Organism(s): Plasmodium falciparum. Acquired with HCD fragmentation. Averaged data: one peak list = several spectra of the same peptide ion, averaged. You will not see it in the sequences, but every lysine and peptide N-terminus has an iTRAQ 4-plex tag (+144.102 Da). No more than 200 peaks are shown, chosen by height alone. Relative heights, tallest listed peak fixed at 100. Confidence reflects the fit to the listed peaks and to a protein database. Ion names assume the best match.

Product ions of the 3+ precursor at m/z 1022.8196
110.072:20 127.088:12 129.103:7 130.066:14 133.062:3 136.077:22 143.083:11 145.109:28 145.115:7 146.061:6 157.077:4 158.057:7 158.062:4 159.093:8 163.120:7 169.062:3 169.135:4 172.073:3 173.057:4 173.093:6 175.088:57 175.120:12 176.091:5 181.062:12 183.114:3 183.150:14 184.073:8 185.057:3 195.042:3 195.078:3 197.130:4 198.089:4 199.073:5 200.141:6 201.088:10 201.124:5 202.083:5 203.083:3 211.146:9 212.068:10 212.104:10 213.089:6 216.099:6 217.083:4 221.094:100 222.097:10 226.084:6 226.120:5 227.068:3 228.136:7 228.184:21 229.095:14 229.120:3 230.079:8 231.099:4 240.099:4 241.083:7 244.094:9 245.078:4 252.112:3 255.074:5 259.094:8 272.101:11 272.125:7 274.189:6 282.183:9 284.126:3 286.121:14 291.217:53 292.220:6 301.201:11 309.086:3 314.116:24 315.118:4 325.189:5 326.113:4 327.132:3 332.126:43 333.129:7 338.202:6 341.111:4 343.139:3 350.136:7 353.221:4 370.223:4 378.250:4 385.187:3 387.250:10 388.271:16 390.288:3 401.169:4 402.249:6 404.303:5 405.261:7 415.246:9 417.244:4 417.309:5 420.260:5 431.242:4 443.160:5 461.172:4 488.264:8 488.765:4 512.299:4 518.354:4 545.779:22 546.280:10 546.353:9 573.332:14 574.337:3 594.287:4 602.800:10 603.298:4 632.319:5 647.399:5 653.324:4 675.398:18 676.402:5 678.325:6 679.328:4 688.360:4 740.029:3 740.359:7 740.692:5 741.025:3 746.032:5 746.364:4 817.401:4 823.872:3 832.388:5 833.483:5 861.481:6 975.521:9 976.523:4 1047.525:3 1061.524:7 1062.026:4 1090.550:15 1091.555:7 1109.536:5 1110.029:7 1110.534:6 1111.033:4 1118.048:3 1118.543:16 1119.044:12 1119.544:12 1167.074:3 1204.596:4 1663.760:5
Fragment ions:
m/z 145.11: intact tag
m/z 159.09: immonium W
m/z 203.08: y_1-H2O
m/z 221.09: y_1
m/z 222.10: y_1 isotope
m/z 272.13: internal AAE
m/z 282.18: internal PIA
m/z 325.19: internal NPI
m/z 332.13: y_2-H2O
m/z 333.13: y_2-H2O isotope
m/z 338.20: b_3(2+)
m/z 350.14: y_2
m/z 353.22: internal PIAA
m/z 401.17: internal AAEE
m/z 417.31: b_1
m/z 431.24: b_4(2+)
m/z 461.17: y_3-H2O
m/z 488.26: b_5(2+)
m/z 488.77: b_5(2+) isotope
m/z 518.35: a_2
m/z 545.78: b_6(2+)
m/z 546.28: b_6(2+) isotope
m/z 546.35: b_2
m/z 573.33: internal WKN
m/z 574.34: internal WKN isotope
m/z 594.29: b_7-NH3(2+)
m/z 602.80: b_7(2+)
m/z 603.30: b_7(2+) isotope
m/z 647.40: a_3
m/z 653.32: b_8(2+)
m/z 675.40: b_3
m/z 676.40: b_3 isotope
m/z 688.36: internal DWKN
m/z 823.87: b_11-NH3(2+)
m/z 832.39: b_11(2+)
m/z 833.48: a_4
m/z 861.48: b_4
m/z 975.52: b_5
m/z 976.52: b_5 isotope
m/z 1061.52: b_13(2+)
m/z 1062.03: b_13(2+) isotope
m/z 1090.55: b_6
m/z 1091.56: b_6 isotope
m/z 1109.54: b_14-H2O(2+)
m/z 1110.03: b_14-NH3(2+)
m/z 1110.53: b_14-NH3(2+) isotope
m/z 1111.03: b_14-NH3(2+) 2nd isotope
m/z 1118.54: b_14(2+)
m/z 1119.04: b_14(2+) isotope
m/z 1119.54: b_14(2+) 2nd isotope
m/z 1167.07: b_15(2+)
m/z 1204.60: b_7
m/z 1663.76: b_11
Potential peptides:
1. KEEWNDNTNEDWKNPIAAEEW[+15.9949]	high
Mods: oxidation on W21; Molecular formula: C127[13C]9H196N33[15N]3O45; Monoisotopic mass: 3065.4368 Da; Order not shown by the fragments: N9-D11, W12-K13, I16-E19